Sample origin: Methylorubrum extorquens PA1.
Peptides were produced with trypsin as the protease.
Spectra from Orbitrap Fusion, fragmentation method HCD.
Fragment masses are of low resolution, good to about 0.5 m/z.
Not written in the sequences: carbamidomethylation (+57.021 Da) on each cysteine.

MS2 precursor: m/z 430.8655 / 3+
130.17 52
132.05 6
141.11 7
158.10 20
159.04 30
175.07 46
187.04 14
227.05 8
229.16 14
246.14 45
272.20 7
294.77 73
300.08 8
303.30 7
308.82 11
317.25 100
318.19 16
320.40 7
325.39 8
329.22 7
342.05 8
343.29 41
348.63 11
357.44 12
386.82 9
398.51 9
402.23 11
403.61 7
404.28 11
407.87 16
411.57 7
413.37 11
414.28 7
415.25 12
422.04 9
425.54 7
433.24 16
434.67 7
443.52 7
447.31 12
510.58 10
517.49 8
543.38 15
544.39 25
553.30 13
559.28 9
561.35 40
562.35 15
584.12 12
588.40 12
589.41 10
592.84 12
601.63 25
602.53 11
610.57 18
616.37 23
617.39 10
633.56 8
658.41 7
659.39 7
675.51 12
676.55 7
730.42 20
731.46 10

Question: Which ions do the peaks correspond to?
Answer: 317.25 (y3) | 175.07 (y1) | 246.14 (y2) | 343.29 (b3) | 561.35 (y5) | 616.37 (b5) | 730.42 (b6) | 610.57 (y10^2) | 562.35 (y5 13C) | 229.16 (y2-NH3) | 187.04 (b2) | 415.25 (y4-NH3) | 675.51 (y6) | 402.23 (a4) | 308.82 (b5^2) | 731.46 (b6 13C) | 617.39 (b5 13C) | 272.20 (y5-H2O^2) | 329.22 (y6-H2O^2)

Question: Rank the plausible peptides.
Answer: ADRSWNEDAAR, 0.99

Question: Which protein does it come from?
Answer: Co-chaperone YbbN (BK022_18670, A0A1S1P6F6), residues 262 to 272 (other genes whose proteins hold it: 1).

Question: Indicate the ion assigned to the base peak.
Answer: mz=317.25; ion=y3; description=the last 3 residues (AAR), charge 1+

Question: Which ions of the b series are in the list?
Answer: b2, b3, b5 and b6.